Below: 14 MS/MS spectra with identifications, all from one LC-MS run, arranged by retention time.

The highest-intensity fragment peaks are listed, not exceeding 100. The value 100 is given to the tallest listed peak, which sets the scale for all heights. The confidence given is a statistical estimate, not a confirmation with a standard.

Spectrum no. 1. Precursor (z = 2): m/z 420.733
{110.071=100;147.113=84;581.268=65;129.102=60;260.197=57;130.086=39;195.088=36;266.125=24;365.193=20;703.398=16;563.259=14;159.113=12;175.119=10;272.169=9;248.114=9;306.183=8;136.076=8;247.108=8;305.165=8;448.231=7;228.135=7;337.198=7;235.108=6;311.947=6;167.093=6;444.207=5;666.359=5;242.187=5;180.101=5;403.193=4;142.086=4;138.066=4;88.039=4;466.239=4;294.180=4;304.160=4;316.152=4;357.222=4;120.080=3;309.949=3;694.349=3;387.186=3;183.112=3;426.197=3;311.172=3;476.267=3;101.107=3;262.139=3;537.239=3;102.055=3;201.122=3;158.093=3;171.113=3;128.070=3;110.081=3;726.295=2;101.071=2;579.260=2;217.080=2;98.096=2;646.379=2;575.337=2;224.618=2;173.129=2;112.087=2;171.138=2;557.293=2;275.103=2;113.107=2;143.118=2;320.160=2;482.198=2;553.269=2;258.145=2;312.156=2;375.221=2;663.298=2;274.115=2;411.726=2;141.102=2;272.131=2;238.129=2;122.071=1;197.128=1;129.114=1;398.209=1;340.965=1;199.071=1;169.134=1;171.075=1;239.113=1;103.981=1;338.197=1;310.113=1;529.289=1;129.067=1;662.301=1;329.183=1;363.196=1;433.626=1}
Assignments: immonium D = 88.04, internal GA-CO = 101.07, immonium K = 101.11, immonium H = 110.07, internal GA = 129.07, y1-H2O = 129.10, y1-NH3 = 130.09, internal AV-CO = 143.12, y1 = 147.11, a2 = 167.09, internal AV = 171.11, internal VT-CO = 173.13, internal VT-H2O = 183.11, b2 = 195.09, internal TD-H2O = 199.07, internal VT = 201.12, internal TD = 217.08, b5-H2O^2 = 224.62, internal GAV = 228.14, a3 = 238.13, y2-H2O = 242.19, b3-H2O = 248.11, y2 = 260.20, b3 = 266.13, internal VTD = 316.15, internal GAVT = 329.18, a4 = 337.20, b4 = 365.19, y3 = 375.22, internal AVTD = 387.19, precursor-H2O^2 = 411.73, b5-H2O = 448.23, b5 = 466.24, y4 = 476.27, a6 = 553.27, b6-H2O = 563.26, y5 = 575.34, b6 = 581.27, y6 = 646.38, a7 = 666.36, b7 = 694.35, y7 = 703.40
Putative peptide: HGAVTDIK [0.99]

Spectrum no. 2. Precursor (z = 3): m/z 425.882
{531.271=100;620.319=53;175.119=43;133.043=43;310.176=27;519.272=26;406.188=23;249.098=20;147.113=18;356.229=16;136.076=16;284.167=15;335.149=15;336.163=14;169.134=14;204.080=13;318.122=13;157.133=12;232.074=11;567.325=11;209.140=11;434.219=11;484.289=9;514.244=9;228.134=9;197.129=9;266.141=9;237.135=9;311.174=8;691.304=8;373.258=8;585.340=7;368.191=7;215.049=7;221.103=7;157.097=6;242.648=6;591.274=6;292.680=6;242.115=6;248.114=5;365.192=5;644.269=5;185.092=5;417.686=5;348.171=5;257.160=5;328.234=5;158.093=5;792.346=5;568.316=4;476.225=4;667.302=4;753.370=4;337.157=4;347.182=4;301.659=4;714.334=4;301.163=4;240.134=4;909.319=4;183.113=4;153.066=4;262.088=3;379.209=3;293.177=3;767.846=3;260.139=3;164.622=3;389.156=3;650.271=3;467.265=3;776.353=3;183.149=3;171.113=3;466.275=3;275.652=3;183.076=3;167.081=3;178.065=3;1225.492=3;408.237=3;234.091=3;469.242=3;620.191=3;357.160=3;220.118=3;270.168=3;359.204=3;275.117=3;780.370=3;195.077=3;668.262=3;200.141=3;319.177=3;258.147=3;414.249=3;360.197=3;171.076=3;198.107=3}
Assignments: immonium C(cam) = 133.04, y1-NH3 = 158.09, y1 = 175.12, internal GAV = 228.13, b3-NH3 = 240.13, b5^2 = 242.65, b3 = 257.16, y4^2 = 266.14, b6-H2O^2 = 284.17, b6^2 = 293.18, y2-NH3 = 318.12, a4 = 328.23, y2 = 335.15, b4 = 356.23, internal C[Carbamidomethyl]PV = 357.16, y3 = 434.22, b5-H2O = 466.28, b5-NH3 = 467.27, b5 = 484.29, y4-NH3 = 514.24, y4 = 531.27, b6-H2O = 567.33, b6-NH3 = 568.32, b6 = 585.34, y5 = 691.30, y6 = 792.35
Putative peptide: KGAVQTC[Carbamidomethyl]PVC[Carbamidomethyl]R [0.98]

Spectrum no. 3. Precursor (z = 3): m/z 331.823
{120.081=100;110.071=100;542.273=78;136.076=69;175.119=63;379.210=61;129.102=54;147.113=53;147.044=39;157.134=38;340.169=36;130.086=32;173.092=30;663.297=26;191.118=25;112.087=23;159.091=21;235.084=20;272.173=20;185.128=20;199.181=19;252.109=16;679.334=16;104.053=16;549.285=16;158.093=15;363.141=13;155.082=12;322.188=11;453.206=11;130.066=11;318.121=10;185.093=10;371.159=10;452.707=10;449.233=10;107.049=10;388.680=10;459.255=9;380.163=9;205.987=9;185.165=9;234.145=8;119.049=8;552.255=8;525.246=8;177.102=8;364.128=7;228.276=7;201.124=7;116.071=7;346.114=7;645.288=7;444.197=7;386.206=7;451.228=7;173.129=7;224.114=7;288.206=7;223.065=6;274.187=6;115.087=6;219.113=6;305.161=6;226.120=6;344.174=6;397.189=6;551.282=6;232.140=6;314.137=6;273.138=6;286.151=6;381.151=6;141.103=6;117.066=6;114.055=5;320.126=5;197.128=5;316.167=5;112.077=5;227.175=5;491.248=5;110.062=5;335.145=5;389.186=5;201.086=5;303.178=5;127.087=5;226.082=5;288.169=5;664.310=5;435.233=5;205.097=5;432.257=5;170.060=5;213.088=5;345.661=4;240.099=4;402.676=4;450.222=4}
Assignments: immonium H = 110.07, immonium R-NH3 = 112.09, immonium F = 120.08, immonium Y = 136.08, y1-NH3 = 158.09, a2 = 173.09, y1 = 175.12, internal GF-CO = 177.10, b2 = 201.09, internal GF = 205.10, internal NH-CO = 224.11, internal NH = 252.11, y2-NH3 = 305.16, y2 = 322.19, y5^2 = 340.17, internal ENH-H2O = 363.14, y3 = 379.21, internal ENH = 381.15, y6-NH3^2 = 388.68, y6^2 = 397.19, y7-H2O^2 = 452.71, y7-NH3^2 = 453.21, y4-NH3 = 525.25, y4 = 542.27, y5 = 679.33
Putative peptide: AENHYGFR [0.99]

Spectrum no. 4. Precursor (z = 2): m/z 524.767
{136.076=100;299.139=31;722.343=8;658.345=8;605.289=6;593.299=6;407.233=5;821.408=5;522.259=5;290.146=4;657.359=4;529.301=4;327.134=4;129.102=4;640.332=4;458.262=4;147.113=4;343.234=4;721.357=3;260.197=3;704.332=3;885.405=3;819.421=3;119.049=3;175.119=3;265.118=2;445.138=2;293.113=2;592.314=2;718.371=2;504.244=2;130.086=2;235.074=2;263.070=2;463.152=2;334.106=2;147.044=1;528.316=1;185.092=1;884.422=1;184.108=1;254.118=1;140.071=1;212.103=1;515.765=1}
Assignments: y1 = 175.12, b2-H2O = 212.10, y2 = 290.15, y4 = 504.24, precursor-H2O^2 = 515.77, y5 = 605.29, y6 = 718.37, y7 = 819.42
Putative peptide: QTTITVDDR [0.90]
Probably co-isolated: YYEANM[Oxidation]IK, 2+, precursor 524.24. Ions: y1 = 147.11, y2 = 260.20, b2 = 327.13, y3 = 407.23, y5 = 592.31, y6 = 721.36, y7 = 884.42

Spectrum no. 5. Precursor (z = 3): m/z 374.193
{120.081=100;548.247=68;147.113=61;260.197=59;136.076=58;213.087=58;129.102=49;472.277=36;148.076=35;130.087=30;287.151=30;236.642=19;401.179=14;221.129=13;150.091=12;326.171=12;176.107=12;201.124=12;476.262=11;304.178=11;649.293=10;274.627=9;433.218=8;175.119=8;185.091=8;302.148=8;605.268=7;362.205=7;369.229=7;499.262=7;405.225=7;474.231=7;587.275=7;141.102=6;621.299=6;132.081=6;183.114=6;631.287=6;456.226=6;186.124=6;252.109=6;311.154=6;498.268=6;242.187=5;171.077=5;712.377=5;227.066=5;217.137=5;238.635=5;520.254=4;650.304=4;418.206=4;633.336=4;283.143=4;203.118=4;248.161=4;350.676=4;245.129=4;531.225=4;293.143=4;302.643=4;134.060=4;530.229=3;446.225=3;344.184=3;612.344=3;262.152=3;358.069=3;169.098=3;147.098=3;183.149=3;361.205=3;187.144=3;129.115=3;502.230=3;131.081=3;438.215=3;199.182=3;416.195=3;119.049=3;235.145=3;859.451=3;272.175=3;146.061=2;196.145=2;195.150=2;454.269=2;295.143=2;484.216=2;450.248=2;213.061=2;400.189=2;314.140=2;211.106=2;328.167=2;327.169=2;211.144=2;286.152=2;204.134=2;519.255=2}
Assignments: immonium F = 120.08, y1-H2O = 129.10, immonium R = 129.12, y1-NH3 = 130.09, y1 = 147.11, internal PD-CO = 185.09, internal PD = 213.09, y4^2 = 236.64, y2-H2O = 242.19, y2 = 260.20, b4^2 = 274.63, internal RE = 286.15, b2-NH3 = 287.15, b2 = 304.18, internal PDI = 326.17, internal RED = 401.18, a3 = 405.23, b3-NH3 = 416.20, b3 = 433.22, y4-H2O = 454.27, y4 = 472.28, a4 = 520.25, b4-NH3 = 531.23, b4 = 548.25, a5 = 621.30, b5-H2O = 631.29, b5 = 649.29
Putative peptide: FREDTPDIK [0.99]

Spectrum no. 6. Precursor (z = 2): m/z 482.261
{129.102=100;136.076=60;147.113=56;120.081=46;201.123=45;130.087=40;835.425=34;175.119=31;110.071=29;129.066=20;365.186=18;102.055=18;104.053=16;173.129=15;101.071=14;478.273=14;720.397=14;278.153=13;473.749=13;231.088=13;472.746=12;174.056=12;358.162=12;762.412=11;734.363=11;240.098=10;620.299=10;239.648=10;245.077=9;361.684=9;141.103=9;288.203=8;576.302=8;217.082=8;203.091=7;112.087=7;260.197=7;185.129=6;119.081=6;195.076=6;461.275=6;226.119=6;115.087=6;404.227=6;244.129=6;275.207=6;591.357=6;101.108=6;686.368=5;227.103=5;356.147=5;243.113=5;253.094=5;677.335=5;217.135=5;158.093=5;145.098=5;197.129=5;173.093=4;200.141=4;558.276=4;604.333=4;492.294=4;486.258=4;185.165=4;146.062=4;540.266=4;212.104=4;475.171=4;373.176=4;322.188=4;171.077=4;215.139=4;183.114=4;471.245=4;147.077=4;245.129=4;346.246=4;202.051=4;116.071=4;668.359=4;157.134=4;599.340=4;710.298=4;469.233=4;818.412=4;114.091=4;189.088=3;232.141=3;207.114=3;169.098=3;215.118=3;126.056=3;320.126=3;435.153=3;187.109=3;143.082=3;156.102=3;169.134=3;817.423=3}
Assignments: a1 = 101.11, immonium E = 102.06, immonium M = 104.05, y1-H2O = 129.10, y1-NH3 = 130.09, y1 = 147.11, b2-H2O = 226.12, b2-NH3 = 227.10, b2 = 244.13, y2 = 278.15, b3-NH3 = 356.15, internal DEI = 358.16, y3 = 365.19, b3 = 373.18, b4-NH3 = 469.23, internal DEIL = 471.25, precursor-NH3^2 = 473.75, y4 = 478.27, b4 = 486.26, y5 = 591.36, b5 = 599.34, b6-H2O = 668.36, b6 = 686.37, y6 = 720.40, b7 = 817.42, y7 = 835.43
Putative peptide: KDEILSMK [0.99]

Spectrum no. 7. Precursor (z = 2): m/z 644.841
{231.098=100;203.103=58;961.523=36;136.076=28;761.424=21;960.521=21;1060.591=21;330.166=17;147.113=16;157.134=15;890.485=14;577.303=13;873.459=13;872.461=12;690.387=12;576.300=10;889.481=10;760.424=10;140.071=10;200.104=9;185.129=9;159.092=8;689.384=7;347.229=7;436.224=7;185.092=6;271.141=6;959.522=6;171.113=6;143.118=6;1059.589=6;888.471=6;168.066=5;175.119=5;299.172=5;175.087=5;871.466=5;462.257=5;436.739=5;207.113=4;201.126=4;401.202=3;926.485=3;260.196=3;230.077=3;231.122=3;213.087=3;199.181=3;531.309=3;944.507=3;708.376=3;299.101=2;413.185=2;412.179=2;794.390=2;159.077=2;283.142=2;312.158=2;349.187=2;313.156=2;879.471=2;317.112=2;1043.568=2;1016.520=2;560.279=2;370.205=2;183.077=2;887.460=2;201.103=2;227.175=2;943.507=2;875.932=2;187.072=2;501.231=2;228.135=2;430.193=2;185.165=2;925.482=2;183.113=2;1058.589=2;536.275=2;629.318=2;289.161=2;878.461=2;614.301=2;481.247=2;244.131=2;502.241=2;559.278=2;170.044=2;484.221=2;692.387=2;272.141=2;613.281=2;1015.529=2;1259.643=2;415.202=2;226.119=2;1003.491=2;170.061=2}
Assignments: y1 = 147.11, a2 = 203.10, b2-H2O = 213.09, b2 = 231.10, y2 = 260.20, internal AQA = 271.14, internal NDS-H2O = 299.10, internal VAQ = 299.17, b3-H2O = 312.16, internal NDS = 317.11, b3 = 330.17, y3 = 347.23, b4 = 401.20, internal INDS = 430.19, y4 = 462.26, y5-NH3 = 559.28, y5 = 576.30, y6 = 689.38, y7 = 760.42, y8 = 888.47, y9 = 959.52, y10 = 1058.59
Putative peptide: TEVAQAINDSLK [0.99]

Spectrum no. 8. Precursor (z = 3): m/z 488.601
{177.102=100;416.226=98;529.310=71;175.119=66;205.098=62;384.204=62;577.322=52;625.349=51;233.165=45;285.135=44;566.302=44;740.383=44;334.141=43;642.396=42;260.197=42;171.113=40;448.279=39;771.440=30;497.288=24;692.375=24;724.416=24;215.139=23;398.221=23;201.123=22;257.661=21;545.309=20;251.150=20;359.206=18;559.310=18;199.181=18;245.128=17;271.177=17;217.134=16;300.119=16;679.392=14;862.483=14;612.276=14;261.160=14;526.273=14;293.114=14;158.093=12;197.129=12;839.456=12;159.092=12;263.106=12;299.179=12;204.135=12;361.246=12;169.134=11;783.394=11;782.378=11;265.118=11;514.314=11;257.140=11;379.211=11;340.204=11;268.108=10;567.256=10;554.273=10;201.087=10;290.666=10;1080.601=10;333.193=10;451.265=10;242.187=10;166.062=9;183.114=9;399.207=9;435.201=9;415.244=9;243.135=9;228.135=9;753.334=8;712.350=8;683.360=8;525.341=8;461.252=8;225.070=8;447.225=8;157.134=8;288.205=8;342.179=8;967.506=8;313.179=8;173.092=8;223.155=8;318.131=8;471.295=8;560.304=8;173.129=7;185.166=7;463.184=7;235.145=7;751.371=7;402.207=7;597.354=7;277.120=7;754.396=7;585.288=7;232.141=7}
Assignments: y2-H2O = 242.19, y2 = 260.20, internal EST-H2O = 300.12, b5^2 = 313.18, internal EST = 318.13, y3 = 361.25, internal HLQ = 379.21, b3 = 384.20, internal FHL = 398.22, y4 = 448.28, b4 = 497.29, y5-H2O = 559.31, y5 = 577.32, a5 = 597.35, b5 = 625.35, b6 = 724.42, y6 = 740.38, y7 = 839.46, y8 = 967.51, y9 = 1080.60
Putative peptide: VFHLQVYESTLK [0.99]

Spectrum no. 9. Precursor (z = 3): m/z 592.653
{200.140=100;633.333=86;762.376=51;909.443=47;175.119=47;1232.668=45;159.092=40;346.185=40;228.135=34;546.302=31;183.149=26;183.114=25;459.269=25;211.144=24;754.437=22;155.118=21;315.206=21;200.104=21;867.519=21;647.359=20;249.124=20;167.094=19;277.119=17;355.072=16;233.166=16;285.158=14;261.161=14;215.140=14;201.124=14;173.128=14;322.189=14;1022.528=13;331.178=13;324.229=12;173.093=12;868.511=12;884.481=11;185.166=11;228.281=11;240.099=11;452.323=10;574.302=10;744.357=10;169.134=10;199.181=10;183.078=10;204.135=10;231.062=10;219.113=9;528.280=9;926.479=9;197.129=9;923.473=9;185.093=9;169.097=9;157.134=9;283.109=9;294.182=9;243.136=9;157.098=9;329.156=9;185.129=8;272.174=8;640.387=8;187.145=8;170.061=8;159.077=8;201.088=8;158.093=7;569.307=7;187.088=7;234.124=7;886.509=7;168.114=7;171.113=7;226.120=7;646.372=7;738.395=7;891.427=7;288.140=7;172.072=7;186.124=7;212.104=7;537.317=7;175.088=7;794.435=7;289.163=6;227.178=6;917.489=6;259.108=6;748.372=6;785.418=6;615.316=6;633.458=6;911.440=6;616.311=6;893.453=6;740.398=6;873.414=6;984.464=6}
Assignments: y1-NH3 = 158.09, internal LG = 171.11, internal GN = 172.07, internal SL-CO = 173.13, y1 = 175.12, internal SL-H2O = 183.11, internal PL-CO = 183.15, internal LI-CO = 199.18, a2 = 200.14, internal SL = 201.12, internal PL = 211.14, internal LI = 227.18, b2 = 228.14, internal IF-CO = 233.17, internal FE-CO = 249.12, internal FE-H2O = 259.11, internal IF = 261.16, internal FE = 277.12, b3 = 285.16, y2 = 289.16, internal PLI = 324.23, y3-NH3 = 329.16, y3 = 346.19, internal KPLI = 452.32, y4 = 459.27, y5 = 546.30, y6-H2O = 615.32, y6-NH3 = 616.31, y6 = 633.33, b7 = 754.44, y7 = 762.38, b8 = 867.52, y8-H2O = 891.43, y8 = 909.44, y9 = 1022.53, y11 = 1232.67
Putative peptide: NLGMKPLIFESSLGNR [0.99]

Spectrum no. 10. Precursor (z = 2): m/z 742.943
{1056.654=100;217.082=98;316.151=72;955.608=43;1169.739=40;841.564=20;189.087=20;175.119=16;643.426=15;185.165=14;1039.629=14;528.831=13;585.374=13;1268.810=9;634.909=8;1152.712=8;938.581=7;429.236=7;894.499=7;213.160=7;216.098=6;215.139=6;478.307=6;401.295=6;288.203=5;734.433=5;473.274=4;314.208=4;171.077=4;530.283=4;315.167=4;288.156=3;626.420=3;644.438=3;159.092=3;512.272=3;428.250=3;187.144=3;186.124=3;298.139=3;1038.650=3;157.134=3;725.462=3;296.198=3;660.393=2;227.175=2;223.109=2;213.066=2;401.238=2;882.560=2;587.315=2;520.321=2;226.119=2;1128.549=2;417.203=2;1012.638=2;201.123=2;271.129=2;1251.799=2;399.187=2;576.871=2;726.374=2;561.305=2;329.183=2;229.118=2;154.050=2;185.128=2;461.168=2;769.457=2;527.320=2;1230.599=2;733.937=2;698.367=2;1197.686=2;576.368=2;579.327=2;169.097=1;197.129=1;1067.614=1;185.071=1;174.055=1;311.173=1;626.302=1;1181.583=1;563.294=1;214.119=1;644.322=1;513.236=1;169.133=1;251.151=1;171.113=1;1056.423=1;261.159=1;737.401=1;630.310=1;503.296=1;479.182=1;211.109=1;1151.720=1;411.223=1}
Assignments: y1 = 175.12, internal VI-CO = 185.17, internal NV-CO = 186.12, internal IT-CO = 187.14, a2 = 189.09, internal IT-H2O = 197.13, internal EV-CO = 201.12, internal EV-H2O = 211.11, internal VI = 213.16, internal NV = 214.12, internal IT = 215.14, internal TN = 216.10, b2 = 217.08, internal LI = 227.18, internal EV = 229.12, a3 = 288.16, y2 = 288.20, internal VIT-H2O = 296.20, b3-H2O = 298.14, internal ITN-H2O = 311.17, internal VIT = 314.21, internal TNV = 315.17, b3 = 316.15, internal ITN = 329.18, a4 = 401.24, b4-H2O = 411.22, internal VITN = 428.25, b4 = 429.24, y8^2 = 478.31, b5-H2O = 512.27, y9-NH3^2 = 520.32, y9^2 = 528.83, b5 = 530.28, y10-H2O^2 = 576.37, y10-H2O^2 isotope = 576.87, y10^2 = 585.37, y11^2 = 634.91, y5 = 643.43, b6 = 644.32, y6-NH3 = 725.46, b7-NH3 = 726.37, precursor-H2O^2 = 733.94, precursor-NH3^2 = 734.43, y7 = 841.56, y8-NH3 = 938.58, y8 = 955.61, y9-H2O = 1038.65, y9-NH3 = 1039.63, y9 = 1056.65, y10-H2O = 1151.72, y10-NH3 = 1152.71, y10 = 1169.74, b11 = 1197.69, y11 = 1268.81
Putative peptide: SEVITNVVNKLIR [0.99]

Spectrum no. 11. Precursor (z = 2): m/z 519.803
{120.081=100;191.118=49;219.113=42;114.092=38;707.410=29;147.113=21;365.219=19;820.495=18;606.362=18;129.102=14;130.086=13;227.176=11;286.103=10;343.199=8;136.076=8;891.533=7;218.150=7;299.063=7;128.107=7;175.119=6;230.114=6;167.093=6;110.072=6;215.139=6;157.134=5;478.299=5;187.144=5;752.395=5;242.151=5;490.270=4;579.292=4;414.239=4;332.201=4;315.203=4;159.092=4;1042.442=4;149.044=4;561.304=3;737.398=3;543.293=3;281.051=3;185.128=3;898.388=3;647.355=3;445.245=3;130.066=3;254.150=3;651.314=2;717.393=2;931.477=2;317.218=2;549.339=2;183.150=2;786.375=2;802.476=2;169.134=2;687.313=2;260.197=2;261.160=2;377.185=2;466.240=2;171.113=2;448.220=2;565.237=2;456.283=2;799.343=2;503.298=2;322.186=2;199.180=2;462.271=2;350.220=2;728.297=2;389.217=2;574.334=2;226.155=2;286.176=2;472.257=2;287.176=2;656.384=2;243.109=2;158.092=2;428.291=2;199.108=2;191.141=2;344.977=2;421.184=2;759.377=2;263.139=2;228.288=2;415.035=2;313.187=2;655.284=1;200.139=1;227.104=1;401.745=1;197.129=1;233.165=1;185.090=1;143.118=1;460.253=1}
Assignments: immonium F = 120.08, y1-H2O = 129.10, y1-NH3 = 130.09, y1 = 147.11, internal AL-CO = 157.13, internal AL = 185.13, internal LT-CO = 187.14, a2 = 191.12, internal LT-H2O = 197.13, y2-H2O = 200.14, internal LT = 215.14, y2 = 218.15, b2 = 219.11, internal TGA = 230.11, internal IF-CO = 233.17, internal GAI = 242.15, internal IF = 261.16, internal ALT = 286.18, b3 = 332.20, internal ALTG = 343.20, y3 = 365.22, internal GAIF = 389.22, y8-H2O^2 = 401.75, a5 = 462.27, b5-H2O = 472.26, y4 = 478.30, b5 = 490.27, b6-H2O = 543.29, y5 = 549.34, b6 = 561.30, y6 = 606.36, b7-H2O = 656.38, y7 = 707.41, y8-H2O = 802.48, y8 = 820.50, y9 = 891.53
Putative peptide: FALTGAIFAK [0.99]

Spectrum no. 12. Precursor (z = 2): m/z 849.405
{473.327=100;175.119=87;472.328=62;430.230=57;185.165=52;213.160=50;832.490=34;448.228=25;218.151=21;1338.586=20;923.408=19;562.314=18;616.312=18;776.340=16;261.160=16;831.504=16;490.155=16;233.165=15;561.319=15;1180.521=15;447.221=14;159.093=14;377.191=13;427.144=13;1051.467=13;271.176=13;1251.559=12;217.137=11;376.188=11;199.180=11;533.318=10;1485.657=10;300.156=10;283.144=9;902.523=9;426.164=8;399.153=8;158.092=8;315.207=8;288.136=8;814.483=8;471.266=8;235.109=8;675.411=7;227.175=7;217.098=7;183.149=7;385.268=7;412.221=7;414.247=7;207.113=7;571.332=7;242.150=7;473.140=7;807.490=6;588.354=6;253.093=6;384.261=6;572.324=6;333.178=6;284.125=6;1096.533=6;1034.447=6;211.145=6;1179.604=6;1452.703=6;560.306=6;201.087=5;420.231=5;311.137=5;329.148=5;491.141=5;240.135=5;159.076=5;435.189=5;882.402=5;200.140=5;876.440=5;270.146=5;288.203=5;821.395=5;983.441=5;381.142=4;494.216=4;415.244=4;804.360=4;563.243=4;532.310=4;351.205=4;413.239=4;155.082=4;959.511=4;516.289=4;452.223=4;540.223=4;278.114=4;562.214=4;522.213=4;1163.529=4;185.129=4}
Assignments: immonium W = 159.09, a2 = 185.17, y2-H2O = 200.14, b2 = 213.16, y2 = 218.15, internal PDA = 284.13, internal AEQ-H2O = 311.14, internal AEQ = 329.15, y3 = 333.18, y4-H2O = 412.22, y4 = 430.23, internal FSAE = 435.19, y5 = 616.31, y6 = 776.34, y7 = 923.41, y8-NH3 = 1034.45, y8 = 1051.47, y9 = 1180.52, y10 = 1251.56, y11 = 1338.59, y12 = 1485.66
Putative peptide: VLFSAEQFC[Carbamidomethyl]WPDAK [0.99]

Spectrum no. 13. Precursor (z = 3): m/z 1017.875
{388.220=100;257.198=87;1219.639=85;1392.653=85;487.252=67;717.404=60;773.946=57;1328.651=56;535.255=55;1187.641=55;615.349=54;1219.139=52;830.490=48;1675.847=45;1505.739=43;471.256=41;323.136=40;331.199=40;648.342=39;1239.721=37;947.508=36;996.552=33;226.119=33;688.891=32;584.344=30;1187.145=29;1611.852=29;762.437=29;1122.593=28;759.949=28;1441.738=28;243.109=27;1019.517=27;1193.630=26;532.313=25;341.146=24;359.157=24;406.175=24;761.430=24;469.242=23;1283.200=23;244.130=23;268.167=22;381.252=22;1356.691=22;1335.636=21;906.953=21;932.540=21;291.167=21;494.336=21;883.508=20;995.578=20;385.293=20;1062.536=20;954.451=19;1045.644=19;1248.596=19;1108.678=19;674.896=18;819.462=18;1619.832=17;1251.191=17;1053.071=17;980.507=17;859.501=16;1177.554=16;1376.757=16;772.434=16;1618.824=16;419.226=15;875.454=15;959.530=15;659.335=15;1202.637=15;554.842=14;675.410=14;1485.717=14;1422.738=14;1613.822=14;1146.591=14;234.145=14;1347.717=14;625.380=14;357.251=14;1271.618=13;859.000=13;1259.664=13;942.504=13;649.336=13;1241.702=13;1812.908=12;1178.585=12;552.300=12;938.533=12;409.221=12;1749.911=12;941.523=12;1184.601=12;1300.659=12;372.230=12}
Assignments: y2 = 234.15, b4^2 = 244.13, internal KK = 257.20, internal PVA = 268.17, y3 = 331.20, b3-H2O = 341.15, b3 = 359.16, internal PVAL = 381.25, internal KKK = 385.29, y4 = 388.22, b4-H2O = 469.24, y5-CH4SO = 471.26, b4 = 487.25, internal PVALL = 494.34, y5 = 535.26, b10^2 = 554.84, y6-CH4SO = 584.34, b5 = 615.35, internal PVALLM = 625.38, y6 = 648.34, b12^2 = 688.89, b13^2 = 717.40, y7 = 761.43, b14^2 = 773.95, b15^2 = 830.49, b16^2 = 859.00, b16^2 isotope = 859.50, y8-CH4SO = 883.51, y17^2 = 906.95, y8 = 947.51, b20^2 = 1053.07, y9 = 1062.54, b10 = 1108.68, y10 = 1177.55, y11-CH4SO = 1184.60, y23-CH4SO^2 = 1187.15, y23-CH4SO^2 isotope = 1187.64, b22-H2O^2 = 1193.63, b22^2 = 1202.64, y23^2 = 1219.14, y23^2 isotope = 1219.64, b11 = 1239.72, y11 = 1248.60, y24-CH4SO^2 = 1251.19, y24^2 = 1283.20, y13-CH4SO = 1328.65, y12 = 1335.64, y13 = 1392.65, y14-CH4SO = 1441.74, y14 = 1505.74, y16-CH4SO = 1611.85, y15 = 1618.82, y15 isotope = 1619.83, y16 = 1675.85, y17 = 1812.91
Putative peptide: DDKKKPVALLMHGLLGSADDWLLM[Oxidation]GPSK [0.99]

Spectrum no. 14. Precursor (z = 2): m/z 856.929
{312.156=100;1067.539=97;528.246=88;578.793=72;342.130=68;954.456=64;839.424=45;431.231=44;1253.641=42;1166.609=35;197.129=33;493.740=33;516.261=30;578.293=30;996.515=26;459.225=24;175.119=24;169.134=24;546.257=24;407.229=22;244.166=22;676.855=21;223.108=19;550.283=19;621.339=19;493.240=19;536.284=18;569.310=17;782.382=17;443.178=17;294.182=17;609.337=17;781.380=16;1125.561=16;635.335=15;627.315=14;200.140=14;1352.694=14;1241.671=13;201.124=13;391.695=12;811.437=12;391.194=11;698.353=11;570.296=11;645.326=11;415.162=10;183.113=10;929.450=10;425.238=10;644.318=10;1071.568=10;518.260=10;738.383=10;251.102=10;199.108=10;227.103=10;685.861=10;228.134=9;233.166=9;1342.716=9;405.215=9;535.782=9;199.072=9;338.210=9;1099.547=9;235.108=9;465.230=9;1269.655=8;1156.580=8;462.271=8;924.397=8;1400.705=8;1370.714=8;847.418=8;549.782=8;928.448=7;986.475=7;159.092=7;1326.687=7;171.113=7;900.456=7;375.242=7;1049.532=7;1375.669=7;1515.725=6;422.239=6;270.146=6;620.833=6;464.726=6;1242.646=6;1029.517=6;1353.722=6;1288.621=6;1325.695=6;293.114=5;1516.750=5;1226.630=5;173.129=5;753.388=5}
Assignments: a2 = 197.13, y2 = 294.18, b3 = 338.21, y3-NH3 = 405.22, b4-H2O = 407.23, y3 = 422.24, b4 = 425.24, y4 = 569.31, b5-H2O = 570.30, y5 = 698.35, y6 = 811.44, y8 = 996.52, y9 = 1125.56, y10 = 1288.62, y11 = 1375.67
Putative peptide: [Gln->pyro-Glu]-QIISYEGQLEFQFK [0.90]

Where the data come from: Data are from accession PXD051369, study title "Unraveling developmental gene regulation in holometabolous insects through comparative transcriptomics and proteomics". The sample was obtained from Bombyx mori. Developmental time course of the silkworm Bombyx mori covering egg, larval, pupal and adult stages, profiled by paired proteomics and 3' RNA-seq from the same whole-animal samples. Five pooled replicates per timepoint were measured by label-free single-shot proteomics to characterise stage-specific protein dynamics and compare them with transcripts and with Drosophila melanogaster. Recorded for this sample: material: whole animal; time: egg, freshly laid (white); stage: egg. Digest: trypsin. Run on Orbitrap Exploris 480, fragmented with HCD.